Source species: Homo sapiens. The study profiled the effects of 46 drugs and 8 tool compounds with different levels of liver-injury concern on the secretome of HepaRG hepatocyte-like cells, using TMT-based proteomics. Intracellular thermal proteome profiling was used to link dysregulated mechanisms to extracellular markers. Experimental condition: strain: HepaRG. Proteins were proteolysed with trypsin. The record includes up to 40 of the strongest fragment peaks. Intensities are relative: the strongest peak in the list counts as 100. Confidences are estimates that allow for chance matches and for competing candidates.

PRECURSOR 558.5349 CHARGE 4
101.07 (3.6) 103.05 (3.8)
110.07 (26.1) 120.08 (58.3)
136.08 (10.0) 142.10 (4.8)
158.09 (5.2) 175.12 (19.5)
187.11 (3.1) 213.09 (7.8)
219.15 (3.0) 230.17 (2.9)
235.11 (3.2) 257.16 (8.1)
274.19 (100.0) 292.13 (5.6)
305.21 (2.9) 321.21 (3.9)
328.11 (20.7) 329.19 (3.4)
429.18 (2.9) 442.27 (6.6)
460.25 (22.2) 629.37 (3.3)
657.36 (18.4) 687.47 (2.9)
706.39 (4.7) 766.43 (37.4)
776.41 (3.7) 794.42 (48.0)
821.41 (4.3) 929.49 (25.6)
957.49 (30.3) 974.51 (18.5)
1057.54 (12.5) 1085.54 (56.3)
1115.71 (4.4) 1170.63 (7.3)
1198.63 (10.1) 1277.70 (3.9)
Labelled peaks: 101.07 Q immonium, 110.07 H immonium, 120.08 F immonium, 136.08 Y immonium, 158.09 y1-NH3, 175.12 y1, 213.09 internal-PD, 257.16 y2-NH3, 274.19 y2, 292.13 internal-YQ, 305.21 intact tag, 328.11 internal-PDD, 329.19 b3^2+, 442.27 b1, 460.25 y4, 629.37 a3, 657.36 b3, 706.39 y6, 766.43 a4, 776.41 b4-H2O, 794.42 b4, 821.41 y7, 929.49 a5, 957.49 b5, 1057.54 a6, 1085.54 b6, 1170.63 a7, 1198.63 b7
Call: [TMTpro]-HSQHYQIPDDFVADVR
Estimated confidence: 99%
Chemical formula: C93[13C]7H148N26[15N]2O30; Monoisotopic mass: 2230.1092 Da; Intensity explained: 91%; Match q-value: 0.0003; From protein: E3 ubiquitin-protein ligase TRIM33 (TRIM33, Q9UPN9); Species: Homo sapiens; Neutral mass: 2230.110 Da; Stretches of unproven order: S2-Q3, P8-D9, F11-V12, A13-D14